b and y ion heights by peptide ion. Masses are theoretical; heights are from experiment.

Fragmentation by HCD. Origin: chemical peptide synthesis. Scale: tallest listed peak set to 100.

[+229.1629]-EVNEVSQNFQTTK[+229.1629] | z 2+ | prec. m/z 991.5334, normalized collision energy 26
<peaks>
359.213 = 53 (b1)
376.276 = 54 (y1)
458.281 = 49 (b2)
477.323 = 40 (y2)
572.324 = 28 (b3)
578.371 = 49 (y3)
701.367 = 73 (b4)
706.430 = 34 (y4)
800.435 = 100 (b5)
812.431 = 3 (y12++)
853.498 = 26 (y5)
887.467 = 30 (b6)
967.541 = 39 (y6)
1015.526 = 27 (b7)
1095.600 = 22 (y7)
1129.569 = 24 (b8)
1182.632 = 83 (y8)
1276.637 = 20 (b9)
1281.700 = 34 (y9)
1404.696 = 22 (b10)
1410.743 = 13 (y10)
1505.743 = 13 (b11)
1524.786 = 28 (y11)
1606.791 = 10 (b12)
1623.854 = 18 (y12)
</peaks>

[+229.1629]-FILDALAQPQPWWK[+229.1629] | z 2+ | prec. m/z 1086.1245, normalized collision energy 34
<peaks>
376.276 = 53 (y1)
377.239 = 44 (b1)
490.323 = 47 (b2)
562.355 = 46 (y2)
603.407 = 25 (b3)
718.434 = 88 (b4)
748.434 = 7 (y3)
789.471 = 59 (b5)
845.487 = 100 (y4)
902.555 = 51 (b6)
973.592 = 52 (b7)
1070.599 = 75 (y6)
1101.651 = 51 (b8)
1198.657 = 8 (y7)
1269.694 = 13 (y8)
1326.762 = 9 (b10)
1382.778 = 4 (y9)
1453.815 = 8 (y10)
1568.842 = 3 (y11)
1681.926 = 3 (y12)
</peaks>

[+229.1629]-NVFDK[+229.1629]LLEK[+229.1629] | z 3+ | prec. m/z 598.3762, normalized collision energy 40
<peaks>
344.213 = 75 (b1)
376.276 = 60 (y1)
443.282 = 43 (b2)
505.318 = 43 (y2)
531.821 = 32 (b5++)
544.876 = 100 (y5++)
588.363 = 29 (b6++)
590.350 = 23 (b3)
602.389 = 10 (y6++)
618.402 = 50 (y3)
644.905 = 19 (b7++)
675.924 = 32 (y7++)
705.377 = 100 (b4)
709.426 = 22 (b8++)
725.458 = 20 (y8++)
731.486 = 37 (y4)
1062.635 = 4 (b5)
1088.744 = 3 (y5)
1175.719 = 5 (b6)
1203.771 = 4 (y6)
1288.803 = 2 (b7)
</peaks>